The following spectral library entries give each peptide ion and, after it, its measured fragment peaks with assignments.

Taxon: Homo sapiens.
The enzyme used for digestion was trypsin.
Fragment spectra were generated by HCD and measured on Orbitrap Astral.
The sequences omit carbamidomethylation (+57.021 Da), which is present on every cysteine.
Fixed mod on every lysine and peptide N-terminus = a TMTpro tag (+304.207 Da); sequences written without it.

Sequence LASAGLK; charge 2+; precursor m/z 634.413
  (110.071, 373)
  (180.172, 132)
  (230.169, 856)
  (232.176, 237)
  (234.184, 280)
  (305.213, 980) cleaved tag
  (322.233, 152)
  (323.224, 361)
  (376.252, 522)
  (388.295, 145)
  (390.303, 537) a1
  (406.264, 304)
  (418.298, 454) b1
  (434.255, 650)
  (451.319, 880) y1
  (477.300, 176)
  (489.333, 271) b2
  (505.295, 999)
  (519.348, 217)
  (527.260, 199)
  (531.380, 137)
  (531.990, 208)
  (548.999, 273)
  (564.292, 196)
  (564.411, 129) y2
  (566.347, 181)
  (570.386, 371)
  (571.248, 179)
  (579.646, 207)
  (583.396, 136)
  (588.413, 171)
  (601.361, 409)
  (606.338, 568)
  (617.396, 328)
  (621.428, 187) y3
  (636.970, 422)
  (647.405, 132) b4
  (704.430, 204) b5
  (724.054, 208)
  (730.493, 182)
  (760.385, 225)
  (774.429, 192)
  (778.529, 251)
  (802.491, 208)
  (850.528, 278) y6
  (853.534, 140)
  (859.029, 171)
  (869.983, 130)
  (957.546, 204)
  (963.636, 223)
  (994.506, 189)
  (1000.401, 183)
  (1001.470, 209)
  (1017.624, 136)
  (1062.637, 285)
  (1106.691, 463)
  (1107.629, 163)
  (1107.690, 583)
  (1110.693, 405)
  (1111.712, 513)
  (1112.701, 253)
  (1113.645, 260)
  (1113.697, 558)
  (1178.390, 475)
How sure: highly likely

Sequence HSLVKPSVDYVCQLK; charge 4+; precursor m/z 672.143
  (120.081, 214)
  (136.075, 565) immonium Y
  (233.179, 187)
  (289.097, 135) int(CQ)
  (305.216, 400) cleaved tag
  (321.696, 295) b3(2+)
  (323.224, 197)
  (336.206, 138)
  (388.286, 233)
  (391.924, 197) b5(3+)
  (399.186, 271) int(PSVD)
  (421.570, 180)
  (450.317, 212)
  (451.319, 965) y1
  (452.328, 149)
  (453.284, 217) b7(3+)
  (476.307, 175)
  (518.647, 177)
  (524.650, 146) b9(3+)
  (529.306, 130) b2
  (560.380, 135)
  (564.401, 999) y2
  (573.383, 152)
  (579.336, 225)
  (586.883, 343)
  (587.381, 880) b5(2+)
  (608.346, 144)
  (626.689, 187)
  (627.005, 165)
  (637.328, 245)
  (637.361, 336)
  (646.057, 178)
  (662.017, 248)
  (665.376, 134) b12(3+)
  (675.434, 276) y3-NH3
  (678.922, 143)
  (692.459, 280) y3
  (702.875, 137)
  (711.732, 291)
  (716.077, 133)
  (729.382, 141)
  (734.595, 138)
  (736.431, 778)
  (742.433, 130)
  (747.969, 138)
  (785.975, 135)
  (786.478, 880) b9(2+)
  (787.458, 138)
  (789.740, 294)
  (804.466, 205)
  (807.749, 132)
  (818.120, 208)
  (829.450, 177)
  (850.964, 173)
  (852.499, 209) y4
  (868.004, 868) b10(2+)
  (881.961, 143)
  (890.508, 138)
  (980.011, 143)
  (991.805, 144)
  (1051.505, 142)
  (1051.570, 338)
  (1058.980, 146)
  (1408.782, 149)
How sure: almost certain

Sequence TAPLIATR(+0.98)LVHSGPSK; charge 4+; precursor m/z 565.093
  (110.071, 246) immonium H
  (115.085, 64)
  (136.076, 46)
  (166.059, 43)
  (173.093, 41) int(AT)
  (216.135, 49)
  (220.110, 36)
  (225.099, 115) int(HS)
  (230.169, 70)
  (237.134, 72) int(VH)
  (259.139, 38) int(TR(+0.98))
  (286.167, 35)
  (286.665, 41)
  (287.679, 219)
  (305.214, 122) cleaved tag
  (318.207, 58) y3(2+)
  (323.226, 55)
  (372.221, 54)
  (406.261, 149) b1
  (440.749, 45)
  (443.265, 51)
  (449.756, 174) y6-H2O(2+)
  (451.320, 125) y1
  (458.761, 246) y6(2+)
  (459.287, 87) b2-H2O
  (476.296, 123)
  (477.299, 881) b2
  (484.276, 43)
  (485.325, 47)
  (508.295, 63) y7(2+)
  (525.306, 38)
  (532.351, 37)
  (533.966, 41)
  (538.353, 80) y2
  (541.311, 42)
  (556.581, 44)
  (574.352, 41) b3
  (616.102, 41)
  (634.868, 41) y9-NH3(2+)
  (635.404, 247) y3
  (636.391, 51)
  (659.442, 106) a4
  (672.368, 38)
  (672.400, 77)
  (685.395, 70) y10-NH3(2+)
  (686.434, 50)
  (687.434, 999) b4
  (689.133, 37)
  (692.426, 217) y4
  (698.910, 58)
  (707.917, 166)
  (711.906, 35)
  (720.907, 89) y11-NH3(2+)
  (729.423, 128) y11(2+)
  (731.457, 56)
  (761.445, 40) y5-H2O
  (764.466, 49)
  (777.452, 43) y12-NH3(2+)
  (779.460, 350) y5
  (800.518, 81) b5
  (811.982, 71) b13(2+)
  (916.514, 183) y6
  (1015.589, 101) y7
  (1042.903, 64)
How sure: highly likely

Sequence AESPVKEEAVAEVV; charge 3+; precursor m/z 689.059
  (110.071, 134)
  (136.076, 89)
  (143.117, 102) int(AV-CO)
  (171.112, 94) int(AV)
  (183.114, 76)
  (201.086, 277) int(EA)
  (201.123, 109)
  (217.154, 255) y2
  (230.170, 93)
  (259.091, 91) int(EE)
  (300.153, 69) int(EAV)
  (306.212, 90)
  (323.224, 95)
  (376.249, 78) b1
  (379.742, 58)
  (385.212, 55)
  (388.288, 75)
  (401.586, 72)
  (418.297, 75)
  (451.322, 62)
  (477.297, 86) a2
  (479.779, 99)
  (505.293, 100) b2
  (517.292, 144)
  (559.287, 60)
  (562.351, 143) int(KE)
  (574.053, 57)
  (574.311, 170) b3-H2O
  (592.325, 697) b3
  (603.985, 66)
  (610.879, 557) b6(2+)
  (616.343, 58)
  (617.006, 67)
  (628.348, 103)
  (629.432, 82) int(PVK)
  (675.405, 296) b7(2+)
  (680.065, 59)
  (691.401, 58)
  (739.416, 84)
  (739.921, 719) b8(2+)
  (761.447, 65)
  (765.485, 57)
  (766.431, 65) b9-H2O(2+)
  (774.934, 191)
  (775.434, 999) b9(2+)
  (788.445, 108) b5
  (809.460, 68)
  (810.971, 184)
  (823.923, 86)
  (824.967, 398) b10(2+)
  (840.619, 122)
  (841.102, 64)
  (845.401, 68)
  (845.817, 118)
  (860.489, 166) b11(2+)
  (860.908, 174)
  (902.466, 56)
  (925.008, 221) b12(2+)
  (941.457, 81)
  (956.996, 82)
  (1054.827, 68)
  (1277.431, 170)
  (1481.285, 62)
  (1686.879, 74)
How sure: almost certain

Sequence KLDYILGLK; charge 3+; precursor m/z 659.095
  (110.071, 307)
  (120.080, 317)
  (136.075, 894) immonium Y
  (155.083, 252)
  (223.106, 197)
  (230.168, 310)
  (232.113, 263)
  (233.180, 220)
  (269.175, 202)
  (278.185, 225)
  (320.160, 364)
  (324.102, 159)
  (334.173, 152)
  (338.220, 413)
  (351.717, 347)
  (369.262, 163) b1(2+)
  (392.725, 179)
  (418.300, 411)
  (451.318, 336) y1
  (460.840, 187)
  (482.815, 419)
  (483.317, 999) b3(2+)
  (499.803, 154)
  (511.368, 181)
  (527.360, 158)
  (531.381, 240)
  (533.974, 345)
  (550.857, 196)
  (554.375, 192)
  (555.353, 482)
  (564.844, 498) b4(2+)
  (601.382, 196)
  (602.416, 338)
  (607.399, 254)
  (621.423, 396) y3
  (631.877, 192)
  (703.424, 229)
  (706.442, 364) b7(2+)
  (720.424, 163)
  (734.511, 363) y4
  (754.114, 368)
  (762.489, 311)
  (770.971, 196)
  (771.449, 192)
  (772.449, 350)
  (790.952, 346)
  (820.454, 293)
  (835.462, 185)
  (839.460, 155)
  (908.069, 493)
  (910.578, 219)
  (911.074, 268)
  (933.529, 339)
  (959.498, 226)
  (965.606, 309)
  (1009.667, 160)
  (1010.653, 174) y6
  (1078.517, 282)
  (1156.343, 336)
  (1199.745, 168)
  (1371.688, 165)
  (1392.780, 172)
  (1648.044, 326)
  (1653.010, 219)
How sure: almost certain